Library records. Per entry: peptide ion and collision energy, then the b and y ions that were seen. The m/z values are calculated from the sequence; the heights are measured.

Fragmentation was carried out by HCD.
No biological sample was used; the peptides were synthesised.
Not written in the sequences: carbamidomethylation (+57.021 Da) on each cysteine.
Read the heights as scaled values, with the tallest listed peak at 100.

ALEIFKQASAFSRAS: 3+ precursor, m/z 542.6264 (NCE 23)
106.05,1 "y1"
185.13,64 "b2"
284.15,17 "y5²⁺"
314.17,33 "b3"
319.67,7 "y6²⁺"
333.19,4 "y3"
363.18,7 "y7²⁺"
398.70,2 "y8²⁺"
415.74,8 "b7²⁺"
420.22,27 "y4"
427.26,9 "b4"
451.26,8 "b8²⁺"
462.73,2 "y9²⁺"
494.78,10 "b9²⁺"
526.78,11 "y10²⁺"
530.30,4 "b10²⁺"
567.29,40 "y5"
574.32,4 "b5"
600.31,39 "y11²⁺"
638.33,20 "y6"
656.85,41 "y12²⁺"
702.42,2 "b6"
721.38,100 "y13²⁺"
725.36,13 "y7"
760.91,1 "b14²⁺"
777.92,2 "y14²⁺"
796.39,3 "y8"
830.48,3 "b7"
901.51,4 "b8"
924.45,2 "y9"
988.55,2 "b9"
1059.58,3 "b10"

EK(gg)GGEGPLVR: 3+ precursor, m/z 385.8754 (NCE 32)
175.12,46 "y1"
242.67,50 "y4²⁺"
271.18,6 "y5²⁺"
274.19,54 "y2"
372.19,6 "b2"
387.27,100 "y3"
429.21,3 "b3"
484.32,53 "y4"
486.23,3 "b4"
513.79,10 "y9²⁺"
541.35,36 "y5"
615.27,2 "b5"
670.39,3 "y6"
672.29,6 "b6"
784.43,6 "y8"

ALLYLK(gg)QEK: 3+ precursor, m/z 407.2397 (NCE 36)
147.11,33 "y1"
185.13,79 "b2"
276.16,16 "y2"
298.21,10 "b3"
380.22,4 "y5²⁺"
404.21,60 "y3"
461.28,3 "b4"
461.75,3 "y6²⁺"
646.35,100 "y4"
759.44,72 "y5"
922.50,30 "y6"

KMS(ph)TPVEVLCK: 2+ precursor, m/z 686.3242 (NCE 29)
147.11,35 "y1"
260.14,51 "b2"
307.14,100 "y2"
420.23,51 "y3"
427.14,8 "b3"
476.71,4 "b8²⁺"
519.30,35 "y4"
528.19,7 "b4"
533.26,4 "b9²⁺"
648.34,20 "y5"
724.31,6 "b6"
747.41,5 "y6"
844.46,95 "y7"
853.35,24 "b7"
945.51,53 "y8"
952.42,30 "b8"
1065.51,25 "b9"
1112.51,21 "y9"
1225.54,8 "b10"
1243.55,13 "y10"

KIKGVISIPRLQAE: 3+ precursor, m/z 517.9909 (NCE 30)
148.06,13 "y1"
219.10,9 "y2"
242.19,2 "b2"
320.23,4 "b6²⁺"
357.20,14 "y6²⁺"
363.75,5 "b7²⁺"
370.28,3 "b3"
420.29,2 "b8²⁺"
526.37,9 "b5"
546.87,3 "b10²⁺"
603.41,2 "b11²⁺"
616.34,3 "y5"
639.46,8 "b6"
667.44,17 "b12²⁺"
702.96,10 "b13²⁺"
713.39,100 "y6"
726.49,28 "b7"
826.48,3 "y7"
839.57,6 "b8"
913.51,11 "y8"

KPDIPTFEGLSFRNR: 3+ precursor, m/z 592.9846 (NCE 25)
226.15,2 "b2"
425.24,1 "y7²⁺"
454.27,1 "b4"
593.31,100 "b11²⁺"
662.34,8 "y11²⁺"
718.89,4 "y12²⁺"
776.40,4 "y13²⁺"
824.93,12 "y14²⁺"